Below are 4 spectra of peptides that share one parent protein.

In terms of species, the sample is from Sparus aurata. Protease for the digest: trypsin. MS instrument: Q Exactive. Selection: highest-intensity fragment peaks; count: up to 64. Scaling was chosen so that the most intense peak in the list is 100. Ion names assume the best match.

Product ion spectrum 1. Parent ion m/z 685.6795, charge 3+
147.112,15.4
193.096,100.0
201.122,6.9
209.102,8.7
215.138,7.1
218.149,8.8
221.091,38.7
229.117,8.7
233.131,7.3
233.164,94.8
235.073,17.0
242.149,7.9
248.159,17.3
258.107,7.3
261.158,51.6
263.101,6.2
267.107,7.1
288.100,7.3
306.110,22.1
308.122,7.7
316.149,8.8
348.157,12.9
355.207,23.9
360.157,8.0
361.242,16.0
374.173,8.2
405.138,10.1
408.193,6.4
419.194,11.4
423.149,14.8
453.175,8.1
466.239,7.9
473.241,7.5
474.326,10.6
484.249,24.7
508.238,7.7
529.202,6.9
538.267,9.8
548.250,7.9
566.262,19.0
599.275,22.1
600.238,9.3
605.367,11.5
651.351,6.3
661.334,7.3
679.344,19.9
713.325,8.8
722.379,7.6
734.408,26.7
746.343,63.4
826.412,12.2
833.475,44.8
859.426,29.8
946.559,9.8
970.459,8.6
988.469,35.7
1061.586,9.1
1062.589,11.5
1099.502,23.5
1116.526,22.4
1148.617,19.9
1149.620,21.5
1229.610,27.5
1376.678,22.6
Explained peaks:
147.112,y1
201.122,y2-NH3
209.102,internal HA
218.149,y2
233.164,a2
235.073,internal SM[+15.9949]
242.149,internal LQ
258.107,internal QE
261.158,b2
263.101,internal FD
267.107,internal EH
288.100,internal ASM[+15.9949]-H2O
306.110,internal ASM[+15.9949]
348.157,internal SM[+15.9949]I
355.207,y3
408.193,internal M[+15.9949]IF
419.194,internal ASM[+15.9949]I
453.175,internal FASM[+15.9949]
466.239,y4-H2O
484.249,y4
529.202,internal FDEH
538.267,a5
548.250,b5-H2O
566.262,b5
599.275,y5
651.351,a6
661.334,b6-H2O
679.344,b6
746.343,y6
826.412,b7
859.426,y7
970.459,y8-H2O
988.469,y8
1099.502,y9-NH3
1116.526,y9
1229.610,y10
1376.678,y11
ID: LFASM[+15.9949]IFLQEIFDEHAK, 99%

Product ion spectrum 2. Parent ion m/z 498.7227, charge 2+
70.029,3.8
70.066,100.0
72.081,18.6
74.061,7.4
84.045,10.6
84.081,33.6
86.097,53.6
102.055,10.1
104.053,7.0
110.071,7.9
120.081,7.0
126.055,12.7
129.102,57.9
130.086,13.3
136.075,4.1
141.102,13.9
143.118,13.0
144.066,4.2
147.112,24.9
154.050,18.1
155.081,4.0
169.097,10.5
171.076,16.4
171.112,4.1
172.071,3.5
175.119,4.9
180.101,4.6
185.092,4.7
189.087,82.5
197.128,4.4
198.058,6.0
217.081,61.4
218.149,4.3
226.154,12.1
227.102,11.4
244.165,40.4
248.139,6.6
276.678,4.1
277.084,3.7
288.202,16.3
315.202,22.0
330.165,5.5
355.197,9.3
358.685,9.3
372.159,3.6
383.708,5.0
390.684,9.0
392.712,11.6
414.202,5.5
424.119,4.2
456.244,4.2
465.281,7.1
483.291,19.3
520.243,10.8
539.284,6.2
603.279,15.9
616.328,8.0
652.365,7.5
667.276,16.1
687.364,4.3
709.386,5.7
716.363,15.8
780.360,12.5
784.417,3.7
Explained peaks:
70.066,Imm-P
84.045,Imm-E-H2O
84.081,Imm-K-NH3
86.097,Imm-L/I
102.055,Imm-E
104.053,Imm-M
129.102,y1-H2O
130.086,y1-NH3
147.112,y1
189.087,a2
217.081,b2
226.154,y2-H2O
227.102,internal EP
244.165,y2
277.084,internal M[+15.9949]E
330.165,b3
355.197,y3-H2O
358.685,y6-CH4SO^2
390.684,y6^2
424.119,internal M[+15.9949]M[+15.9949]E
456.244,y4-CH4SO
520.243,y4
603.279,y5-CH4SO
667.276,y5
716.363,y6-CH4SO
780.360,y6
ID: SELM[+15.9949]M[+15.9949]EPK, 99%

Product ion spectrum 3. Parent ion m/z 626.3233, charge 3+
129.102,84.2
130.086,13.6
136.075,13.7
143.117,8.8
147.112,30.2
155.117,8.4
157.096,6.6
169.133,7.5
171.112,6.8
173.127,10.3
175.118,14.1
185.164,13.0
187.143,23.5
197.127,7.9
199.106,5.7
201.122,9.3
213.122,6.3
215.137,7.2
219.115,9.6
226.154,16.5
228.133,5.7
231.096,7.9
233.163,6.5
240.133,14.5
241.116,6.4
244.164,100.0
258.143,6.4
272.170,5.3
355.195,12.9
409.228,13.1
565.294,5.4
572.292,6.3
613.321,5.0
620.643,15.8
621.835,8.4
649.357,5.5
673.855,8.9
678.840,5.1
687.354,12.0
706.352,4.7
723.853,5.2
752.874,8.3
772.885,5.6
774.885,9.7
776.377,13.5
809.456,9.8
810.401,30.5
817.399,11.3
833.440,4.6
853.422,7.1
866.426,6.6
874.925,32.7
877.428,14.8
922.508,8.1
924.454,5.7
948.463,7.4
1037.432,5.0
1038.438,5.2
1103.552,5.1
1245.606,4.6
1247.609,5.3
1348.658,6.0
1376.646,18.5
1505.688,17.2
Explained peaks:
129.102,y1-H2O
130.086,y1-NH3
147.112,y1
226.154,y2-H2O
240.133,b2-H2O
241.116,b2-NH3
244.164,y2
258.143,b2
355.195,y3-H2O
565.294,b10^2
613.321,b11-NH3^2
620.643,p-NH3^3
621.835,b11^2
673.855,y11^2
678.840,b12-NH3^2
687.354,b12^2
752.874,b13^2
774.885,y13^2
810.401,y14^2
817.399,b14^2
874.925,y15^2
ID: KEASDLLRSELMMEPK, 99%
Probable second peptide in the scan: TPSSPVSC[+57.0215]LATGFYPHR/3 at m/z 626.31, with y1 175.118, b2 199.106, y3 409.228, y4 572.292, y6 776.377, y7 877.428, y8 948.463

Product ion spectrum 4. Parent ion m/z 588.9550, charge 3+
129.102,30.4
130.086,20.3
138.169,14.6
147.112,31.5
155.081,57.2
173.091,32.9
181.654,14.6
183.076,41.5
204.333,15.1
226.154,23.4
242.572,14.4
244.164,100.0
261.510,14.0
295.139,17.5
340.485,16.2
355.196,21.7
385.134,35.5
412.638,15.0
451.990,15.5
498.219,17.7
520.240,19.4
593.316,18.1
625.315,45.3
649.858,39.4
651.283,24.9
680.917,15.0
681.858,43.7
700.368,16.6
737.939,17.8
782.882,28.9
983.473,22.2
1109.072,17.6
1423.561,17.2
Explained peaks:
129.102,y1-H2O
130.086,y1-NH3
147.112,y1
173.091,a2
183.076,b2-H2O
226.154,y2-H2O
244.164,y2
355.196,y3-H2O
385.134,b4-H2O
498.219,b5-H2O
520.240,y4
593.316,y10-CH4SO^2
625.315,y10^2
649.858,y11-CH4SO^2
651.283,y5
681.858,y11^2
700.368,y6-CH4SO
782.882,y13^2
983.473,b9-H2O
ID: EASDLLRSELMM[+15.9949]EPK, 90%; alternatively EASDLLRSELM[+15.9949]MEPK, 5%
Same sequence; the site is what is uncertain.

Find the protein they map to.
EF-hand domain-containing protein (A0A671W847).

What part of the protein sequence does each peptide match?
LFASMIFLQEIFDEHAK (4-20), KEASDLLRSELMMEPK (31-46), EASDLLRSELMMEPK (32-46), SELMMEPK (39-46).

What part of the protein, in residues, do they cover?
33/88 residues (38%).